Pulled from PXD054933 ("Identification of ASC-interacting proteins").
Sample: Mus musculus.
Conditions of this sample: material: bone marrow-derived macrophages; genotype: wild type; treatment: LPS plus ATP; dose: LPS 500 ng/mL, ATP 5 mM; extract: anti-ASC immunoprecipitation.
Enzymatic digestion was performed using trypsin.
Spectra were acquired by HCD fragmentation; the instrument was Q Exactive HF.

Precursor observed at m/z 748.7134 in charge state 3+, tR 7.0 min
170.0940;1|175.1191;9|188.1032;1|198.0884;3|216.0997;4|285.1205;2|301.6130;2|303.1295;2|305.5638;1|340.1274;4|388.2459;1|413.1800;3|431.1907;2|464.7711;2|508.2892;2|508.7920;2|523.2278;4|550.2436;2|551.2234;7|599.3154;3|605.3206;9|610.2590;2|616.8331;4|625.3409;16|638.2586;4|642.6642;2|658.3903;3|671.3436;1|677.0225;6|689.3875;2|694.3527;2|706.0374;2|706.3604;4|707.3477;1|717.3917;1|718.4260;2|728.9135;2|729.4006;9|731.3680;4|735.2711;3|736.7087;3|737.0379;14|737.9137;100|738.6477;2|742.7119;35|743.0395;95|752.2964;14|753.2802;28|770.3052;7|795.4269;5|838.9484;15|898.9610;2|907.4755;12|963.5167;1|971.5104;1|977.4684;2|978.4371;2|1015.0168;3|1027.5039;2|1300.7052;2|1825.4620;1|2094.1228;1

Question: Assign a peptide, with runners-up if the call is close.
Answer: QSSQHSDPKPHSNRPSTVVR
Estimated confidence: very strong

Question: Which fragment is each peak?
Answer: 175.1191 y_1 | 188.1032 a_2 | 198.0884 b_2-H2O | 216.0997 b_2 | 285.1205 b_3-H2O | 303.1295 b_3 | 340.1274 internal HSD | 413.1800 b_4-H2O | 431.1907 b_4 | 464.7711 y_8++ | 508.2892 y_9++ | 508.7920 y_9++ isotope | 550.2436 b_5-H2O | 551.2234 b_5-NH3 | 616.8331 y_11-NH3++ | 625.3409 y_11++ | 638.2586 b_6-NH3 | 658.3903 y_6 | 689.3875 y_12++ | 728.9135 y_13-H2O++ | 729.4006 y_13-NH3++ | 737.9137 y_13++ | 742.7119 prec-H2O+++ | 743.0395 prec-NH3+++ | 752.2964 b_7-H2O | 753.2802 b_7-NH3 | 770.3052 b_7 | 795.4269 y_14++ | 838.9484 y_15++ | 898.9610 y_16-NH3++ | 907.4755 y_16++ | 971.5104 y_17++ | 977.4684 b_18-NH3++ | 978.4371 b_9-NH3 | 1015.0168 y_18++

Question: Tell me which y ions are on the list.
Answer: y1, y6, y8, y9, y11, y12, y13, y14, y15, y16, y17 and y18.

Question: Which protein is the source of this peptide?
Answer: Katanin p60 ATPase-containing subunit A1 (Katna1, Q9WV86), residues 116 to 135.

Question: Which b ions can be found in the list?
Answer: b2, b3, b4 and b7.